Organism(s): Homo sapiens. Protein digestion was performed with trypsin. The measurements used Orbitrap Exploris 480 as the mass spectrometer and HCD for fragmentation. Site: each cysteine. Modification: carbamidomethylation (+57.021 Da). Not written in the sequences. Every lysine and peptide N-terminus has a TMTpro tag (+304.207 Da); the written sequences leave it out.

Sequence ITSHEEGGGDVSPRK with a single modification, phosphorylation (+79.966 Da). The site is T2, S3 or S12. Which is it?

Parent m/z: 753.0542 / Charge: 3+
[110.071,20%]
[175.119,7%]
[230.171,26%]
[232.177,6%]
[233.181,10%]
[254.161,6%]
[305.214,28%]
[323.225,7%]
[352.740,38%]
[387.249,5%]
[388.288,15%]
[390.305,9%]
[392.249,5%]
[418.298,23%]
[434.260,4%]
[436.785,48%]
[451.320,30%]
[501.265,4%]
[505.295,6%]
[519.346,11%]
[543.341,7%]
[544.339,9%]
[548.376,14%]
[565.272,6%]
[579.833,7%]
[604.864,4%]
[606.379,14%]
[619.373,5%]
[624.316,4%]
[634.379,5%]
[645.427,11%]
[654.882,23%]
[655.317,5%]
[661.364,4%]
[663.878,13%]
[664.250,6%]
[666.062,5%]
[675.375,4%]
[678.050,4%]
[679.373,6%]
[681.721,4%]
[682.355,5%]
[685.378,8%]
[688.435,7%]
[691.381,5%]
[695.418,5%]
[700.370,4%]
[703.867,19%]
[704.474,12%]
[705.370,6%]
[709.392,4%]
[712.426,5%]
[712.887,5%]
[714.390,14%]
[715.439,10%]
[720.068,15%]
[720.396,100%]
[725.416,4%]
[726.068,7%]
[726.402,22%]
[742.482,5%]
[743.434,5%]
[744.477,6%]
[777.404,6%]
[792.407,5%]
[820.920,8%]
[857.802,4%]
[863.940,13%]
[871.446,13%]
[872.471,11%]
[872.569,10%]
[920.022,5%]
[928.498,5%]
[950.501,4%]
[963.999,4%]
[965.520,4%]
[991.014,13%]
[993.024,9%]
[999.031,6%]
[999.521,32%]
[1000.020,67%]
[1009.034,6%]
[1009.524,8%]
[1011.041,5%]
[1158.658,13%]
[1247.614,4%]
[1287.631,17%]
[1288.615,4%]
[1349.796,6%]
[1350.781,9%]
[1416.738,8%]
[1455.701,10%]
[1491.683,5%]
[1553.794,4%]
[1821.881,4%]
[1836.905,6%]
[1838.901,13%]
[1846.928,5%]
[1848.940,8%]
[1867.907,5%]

There is a fit between b3 at 606.379, b4 at 743.434 and b5 at 872.471 and S12, and none between b3 at 606.379, b4 at 743.434 and b5 at 872.471 and S3. The evidence from b2 at 519.346, b3 at 606.379 and b5 at 872.471 fits S12 and not T2. The answer is S12, corresponding to ITSHEEGGGDVS[Phospho]PRK.

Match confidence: 0.99
Interpreted peaks: precursor-H3PO4(3+) at 720.396 | y5-H3PO4(2+) at 436.785 | y3(2+) at 352.740 | y1 at 451.320 | tag ion at 305.214 | b1 at 418.298 | immonium H at 110.071 | b3 at 606.379 | y9-H3PO4 at 1158.658 | y14-H3PO4(2+) at 871.446 | y3 at 704.474 | b5 at 872.471 | b2 at 519.346 | a4 at 715.439 | b12-H3PO4 at 1455.701 | y5-H3PO4 at 872.569 | a1 at 390.305 | y11-H3PO4 at 1416.738 | y13-H3PO4(2+) at 820.920 | y9-H3PO4(2+) at 579.833 | y12-H3PO4(2+) at 777.404 | y4-H3PO4(2+) at 387.249 | b4 at 743.434 | y12-H3PO4 at 1553.794 | b6(2+) at 501.265